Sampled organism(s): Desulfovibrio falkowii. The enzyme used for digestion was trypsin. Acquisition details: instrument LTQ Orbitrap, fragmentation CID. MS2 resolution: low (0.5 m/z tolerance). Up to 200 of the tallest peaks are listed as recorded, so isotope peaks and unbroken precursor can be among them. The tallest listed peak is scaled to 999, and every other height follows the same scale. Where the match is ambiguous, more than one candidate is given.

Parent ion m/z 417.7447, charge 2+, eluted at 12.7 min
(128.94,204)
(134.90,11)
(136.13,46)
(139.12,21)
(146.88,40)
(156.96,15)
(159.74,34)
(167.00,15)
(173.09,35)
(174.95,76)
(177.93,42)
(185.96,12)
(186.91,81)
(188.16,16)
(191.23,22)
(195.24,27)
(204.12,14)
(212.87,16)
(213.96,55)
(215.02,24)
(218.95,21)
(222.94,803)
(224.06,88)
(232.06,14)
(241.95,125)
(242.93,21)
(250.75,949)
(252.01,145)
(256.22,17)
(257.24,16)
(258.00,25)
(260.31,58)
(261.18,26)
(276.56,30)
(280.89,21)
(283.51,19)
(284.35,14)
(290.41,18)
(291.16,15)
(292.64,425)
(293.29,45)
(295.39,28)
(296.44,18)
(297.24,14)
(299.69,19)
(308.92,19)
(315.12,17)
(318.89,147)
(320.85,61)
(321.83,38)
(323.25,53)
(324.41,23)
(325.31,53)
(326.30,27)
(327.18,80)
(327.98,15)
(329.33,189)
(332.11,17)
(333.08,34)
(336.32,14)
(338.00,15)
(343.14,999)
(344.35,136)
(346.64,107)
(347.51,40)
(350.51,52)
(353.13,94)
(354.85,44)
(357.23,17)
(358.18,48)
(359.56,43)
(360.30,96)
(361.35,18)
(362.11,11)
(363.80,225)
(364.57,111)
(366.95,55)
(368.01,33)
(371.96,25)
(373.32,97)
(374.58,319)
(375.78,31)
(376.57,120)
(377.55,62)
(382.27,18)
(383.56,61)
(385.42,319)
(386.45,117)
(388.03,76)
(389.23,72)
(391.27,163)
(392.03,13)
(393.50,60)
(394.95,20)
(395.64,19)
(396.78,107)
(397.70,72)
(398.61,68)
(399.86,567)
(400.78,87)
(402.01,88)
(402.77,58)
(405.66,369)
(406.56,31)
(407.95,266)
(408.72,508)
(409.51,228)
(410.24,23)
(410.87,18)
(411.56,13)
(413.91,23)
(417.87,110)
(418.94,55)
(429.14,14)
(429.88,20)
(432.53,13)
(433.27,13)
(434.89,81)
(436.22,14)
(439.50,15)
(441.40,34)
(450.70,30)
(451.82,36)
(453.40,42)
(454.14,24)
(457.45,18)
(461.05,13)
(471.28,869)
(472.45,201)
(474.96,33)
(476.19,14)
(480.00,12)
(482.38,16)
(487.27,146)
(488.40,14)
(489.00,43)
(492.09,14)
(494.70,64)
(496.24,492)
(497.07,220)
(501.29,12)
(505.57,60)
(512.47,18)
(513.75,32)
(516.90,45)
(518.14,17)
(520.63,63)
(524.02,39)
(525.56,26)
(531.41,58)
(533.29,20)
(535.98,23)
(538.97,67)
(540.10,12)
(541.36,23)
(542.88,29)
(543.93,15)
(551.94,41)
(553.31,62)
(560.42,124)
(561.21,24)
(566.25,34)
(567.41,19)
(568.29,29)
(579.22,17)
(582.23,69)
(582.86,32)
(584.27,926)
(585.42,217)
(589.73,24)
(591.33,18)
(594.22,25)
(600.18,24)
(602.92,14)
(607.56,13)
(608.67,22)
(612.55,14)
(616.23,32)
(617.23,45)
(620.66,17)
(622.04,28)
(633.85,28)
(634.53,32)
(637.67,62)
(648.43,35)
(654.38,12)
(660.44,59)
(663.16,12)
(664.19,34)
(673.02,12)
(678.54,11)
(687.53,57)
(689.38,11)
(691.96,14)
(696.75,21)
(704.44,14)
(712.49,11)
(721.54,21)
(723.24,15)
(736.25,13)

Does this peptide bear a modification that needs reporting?
None to report.

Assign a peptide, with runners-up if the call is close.
SYLKPAR
Assignment confidence: very likely, 90%
Alternative assignments: none in contention

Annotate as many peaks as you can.
174.95 y1+, 343.14 y3+, 471.28 y4+, 584.27 y5+, 292.64 y5++, 374.58 y6++, 222.94 a2+, 408.72 prec-H2O++, 472.45 y4+ iso1, 585.42 y5+ iso1

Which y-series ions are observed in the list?
y1, y3, y4, y5 and y6.

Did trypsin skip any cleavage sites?
None present.

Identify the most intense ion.
The peak at m/z 343.14 comes from y3+, that is, the last 3 residues (PAR), charge 1+.